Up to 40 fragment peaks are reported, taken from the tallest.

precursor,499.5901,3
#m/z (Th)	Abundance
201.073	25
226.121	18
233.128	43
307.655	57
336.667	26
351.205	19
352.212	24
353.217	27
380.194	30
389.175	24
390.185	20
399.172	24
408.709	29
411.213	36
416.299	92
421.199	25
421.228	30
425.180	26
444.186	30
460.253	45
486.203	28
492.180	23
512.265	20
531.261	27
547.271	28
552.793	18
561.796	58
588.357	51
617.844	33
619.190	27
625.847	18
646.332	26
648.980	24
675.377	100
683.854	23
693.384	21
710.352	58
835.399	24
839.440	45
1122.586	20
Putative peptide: MDKVGQYSGDLRK
Match probability: 0.99
Precursor mass error: +2.1 ppm; Bonds covered: 7 of 12; Order not fixed by the main ion series: M1-D2, Q6-Y7, G9-D10, L11-K13
Fragment matches:
m/z 411.213: y7-NH3²⁺
m/z 416.299: y3
m/z 512.265: y9²⁺
m/z 531.261: b5
m/z 552.793: y10-H2O²⁺
m/z 561.796: y10²⁺
m/z 588.357: y5
m/z 625.847: y11²⁺
m/z 675.377: y6
m/z 1122.586: y10

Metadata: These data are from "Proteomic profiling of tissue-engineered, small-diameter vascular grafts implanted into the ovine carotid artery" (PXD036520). Material from Ovis aries was analysed. The proteins had been digested by trypsin. Acquisition instrument: timsTOF Pro.